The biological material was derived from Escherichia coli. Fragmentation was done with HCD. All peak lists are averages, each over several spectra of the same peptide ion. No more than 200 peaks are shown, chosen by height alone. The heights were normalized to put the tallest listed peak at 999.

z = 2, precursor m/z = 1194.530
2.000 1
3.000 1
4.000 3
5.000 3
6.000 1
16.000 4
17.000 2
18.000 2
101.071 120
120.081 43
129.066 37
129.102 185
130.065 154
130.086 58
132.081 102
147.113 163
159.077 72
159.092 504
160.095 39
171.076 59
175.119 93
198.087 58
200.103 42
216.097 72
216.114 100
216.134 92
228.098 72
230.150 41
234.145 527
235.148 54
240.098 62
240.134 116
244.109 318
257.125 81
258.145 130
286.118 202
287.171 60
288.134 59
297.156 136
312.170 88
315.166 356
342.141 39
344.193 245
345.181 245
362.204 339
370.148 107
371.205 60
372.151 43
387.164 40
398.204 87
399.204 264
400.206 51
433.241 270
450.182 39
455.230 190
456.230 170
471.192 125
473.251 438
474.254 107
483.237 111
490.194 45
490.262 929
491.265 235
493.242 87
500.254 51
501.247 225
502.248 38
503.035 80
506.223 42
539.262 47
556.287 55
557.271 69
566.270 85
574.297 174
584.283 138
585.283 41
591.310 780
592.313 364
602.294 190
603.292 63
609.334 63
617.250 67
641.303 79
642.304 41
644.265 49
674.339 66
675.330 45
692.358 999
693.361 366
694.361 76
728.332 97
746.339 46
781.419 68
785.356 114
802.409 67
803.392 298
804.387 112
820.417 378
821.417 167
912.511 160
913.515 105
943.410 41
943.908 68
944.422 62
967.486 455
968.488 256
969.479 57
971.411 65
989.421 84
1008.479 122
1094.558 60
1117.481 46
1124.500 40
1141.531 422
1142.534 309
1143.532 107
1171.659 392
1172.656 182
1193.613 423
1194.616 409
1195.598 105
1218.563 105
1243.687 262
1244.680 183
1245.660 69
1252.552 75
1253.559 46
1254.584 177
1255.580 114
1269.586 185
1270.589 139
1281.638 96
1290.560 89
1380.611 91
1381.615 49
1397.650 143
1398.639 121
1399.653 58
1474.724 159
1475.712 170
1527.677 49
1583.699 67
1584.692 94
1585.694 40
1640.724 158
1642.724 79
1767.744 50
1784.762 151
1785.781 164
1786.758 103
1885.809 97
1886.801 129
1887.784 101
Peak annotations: y(1)+ 147.11, y(2)+ 234.15, y(3)+ 362.20, y(4)+ 433.24, y(5)+ 490.26, y(6)+ 591.31, y(7)+ 692.36, y(8)+ 820.42, y(9)+ 967.49, y(15)+ 1642.72, y(17)+ 1786.76, b(3)+ 258.15, b(4)+ 315.17, b(5)+ 501.25, b(6)+ 602.29, y(1)-H2O+ 129.10, y(1)-NH3+ 130.09, y(2)-H2O+ 216.13, y(3)-H2O+ 344.19, y(3)-NH3+ 345.18, y(7)-NH3+ 675.33, y(8)-H2O+ 802.41, b(3)-H2O+ 240.13, b(4)-H2O+ 297.16, b(5)-H2O+ 483.24, b(6)-H2O+ 584.28, b(7)-H2O+ 641.30, b(8)-H2O+ 728.33, b(9)-H2O+ 785.36, a(3)+ 230.15, a(4)+ 287.17, a(5)+ 473.25, a(6)+ 574.30, internal GA 129.07, internal TG 159.08, internal QS-H2O 198.09, internal AQ 200.10, internal QS 216.10, internal GW-CO 216.11, internal GW 244.11, internal GAQ 257.13, internal WT 288.13, imm. Q 101.07, imm. F 120.08, imm. W 159.09, imm. W isotope 160.10, y(2)+ isotope 235.15, a(5)+ isotope 474.25, y(5)+ isotope 491.27, b(5)+ isotope 502.25, b(6)-H2O+ isotope 585.28, y(6)+ isotope 592.31, b(6)+ isotope 603.29, b(7)-H2O+ isotope 642.30, y(7)+ isotope 693.36, y(7)+ 2nd isotope 694.36, y(8)+ isotope 821.42, y(9)+ isotope 968.49, y(9)+ 2nd isotope 969.48
Best match: SGIGWTGSGGEQ(+15.99)QC(+57.02)FQTTGAQSK (confident, 99%)
PTMs: oxidation on Q12 and carbamidomethylation on C14 | Elemental formula: C98H150N30O38S | Calculated mass: 2387.0448 Da | Explained intensity: 54% | Bond coverage: 14 of 22 | Taxon: Escherichia coli